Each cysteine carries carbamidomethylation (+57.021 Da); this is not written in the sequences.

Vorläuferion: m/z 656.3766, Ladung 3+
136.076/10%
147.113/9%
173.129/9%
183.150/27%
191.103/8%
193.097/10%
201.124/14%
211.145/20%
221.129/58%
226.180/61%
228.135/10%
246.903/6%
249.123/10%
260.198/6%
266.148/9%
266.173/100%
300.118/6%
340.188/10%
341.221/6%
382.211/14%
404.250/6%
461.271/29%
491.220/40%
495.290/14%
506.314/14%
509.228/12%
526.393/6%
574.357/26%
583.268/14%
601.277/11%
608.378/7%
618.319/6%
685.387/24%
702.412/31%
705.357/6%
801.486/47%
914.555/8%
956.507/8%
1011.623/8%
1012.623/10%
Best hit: EVK(carb)LLESGGPLVQLGGSLK, medium / (carb)-EVKLLESGGPLVQLGGSLK, very low
Measured neutral mass: 1966.108 Da
What each peak is, taking the likeliest candidate:
* 801.486 = y8
* 702.412 = y7
* 461.271 = y5
* 574.357 = y6
* 685.387 = y7-NH3
* 506.314 = y10++
* 495.290 = b4-H2O
* 201.124 = a2
* 382.211 = b3-H2O
* 228.135 = internal-LGG
* 1012.623 = y10 isotope
* 147.113 = y1
* 914.555 = y9
* 1011.623 = y10
* 956.507 = b9
* 608.378 = b5-H2O
* 341.221 = internal-LVQ
* 260.198 = y2
* 404.250 = y4

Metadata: Proteolytic enzyme: trypsin. Recorded with HCD fragmentation (instrument: Q Exactive HF).